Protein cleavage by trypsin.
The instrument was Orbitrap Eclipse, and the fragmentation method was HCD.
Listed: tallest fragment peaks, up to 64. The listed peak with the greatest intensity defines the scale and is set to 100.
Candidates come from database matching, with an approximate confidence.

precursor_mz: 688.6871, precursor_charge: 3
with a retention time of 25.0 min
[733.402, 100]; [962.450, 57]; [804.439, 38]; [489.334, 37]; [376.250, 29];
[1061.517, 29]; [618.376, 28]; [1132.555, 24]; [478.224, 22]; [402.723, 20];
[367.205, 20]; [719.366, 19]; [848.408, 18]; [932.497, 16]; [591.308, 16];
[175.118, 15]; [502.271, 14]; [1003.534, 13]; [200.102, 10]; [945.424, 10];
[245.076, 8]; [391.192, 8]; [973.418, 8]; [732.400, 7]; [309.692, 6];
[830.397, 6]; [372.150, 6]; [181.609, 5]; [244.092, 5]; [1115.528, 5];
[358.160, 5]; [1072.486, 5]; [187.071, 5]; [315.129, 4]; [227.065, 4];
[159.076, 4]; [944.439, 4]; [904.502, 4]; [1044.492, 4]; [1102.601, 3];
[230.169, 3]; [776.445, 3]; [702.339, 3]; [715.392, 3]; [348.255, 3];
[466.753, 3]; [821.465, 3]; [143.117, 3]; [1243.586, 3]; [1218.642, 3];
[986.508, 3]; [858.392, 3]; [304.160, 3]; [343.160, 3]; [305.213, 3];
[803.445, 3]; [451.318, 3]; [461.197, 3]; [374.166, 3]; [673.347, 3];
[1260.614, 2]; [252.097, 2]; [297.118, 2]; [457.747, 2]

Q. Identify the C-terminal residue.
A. Arginine (R)

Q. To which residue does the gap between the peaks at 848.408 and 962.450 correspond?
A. They sit 114.042 apart, and that matches asparagine (N) (residue mass 114.043).

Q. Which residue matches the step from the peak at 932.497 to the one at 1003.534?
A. Gap of 71.037 observed, consistent with residue mass 71.037 for alanine (A).

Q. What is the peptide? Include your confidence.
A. (tmtpro)-ALEDAQAVNEQLSSER
Confidence in the match: 0.99

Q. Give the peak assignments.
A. 159.076 int(DA-CO) | 175.118 y1 | 187.071 int(DA) | 200.102 int(AQ) | 227.065 int(ED-H2O) | 244.092 int(NE) | 245.076 int(ED) | 304.160 y2 | 305.213 intact tag | 315.129 int(DAQ) | 343.160 int(VNE) | 348.255 a1 | 358.160 int(LED) | 372.150 int(NEQ) | 374.166 y3-NH3 | 376.250 b1 | 391.192 y3 | 461.197 y4-NH3 | 478.224 y4 | 489.334 b2 | 591.308 y5 | 618.376 b3 | 702.339 y6-NH3 | 715.392 b4-H2O | 719.366 y6 | 733.402 b4 | 776.445 a5 | 804.439 b5 | 830.397 y7-H2O | 848.408 y7 | 904.502 a6 | 932.497 b6 | 944.439 y8-H2O | 945.424 y8-NH3 | 962.450 y8 | 986.508 b7-NH3 | 1003.534 b7 | 1044.492 y9-NH3 | 1061.517 y9 | 1102.601 b8 | 1115.528 y10-NH3 | 1132.555 y10 | 1243.586 y11-NH3 | 1260.614 y11

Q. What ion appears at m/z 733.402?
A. Identity of m/z 733.402: b4 - the first 4 residues (ALED), charge 1+.

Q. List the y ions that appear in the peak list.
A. y1, y2, y3, y4, y5, y6, y7, y8, y9, y10 and y11.

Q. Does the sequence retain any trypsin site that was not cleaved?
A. Missed sites: 0.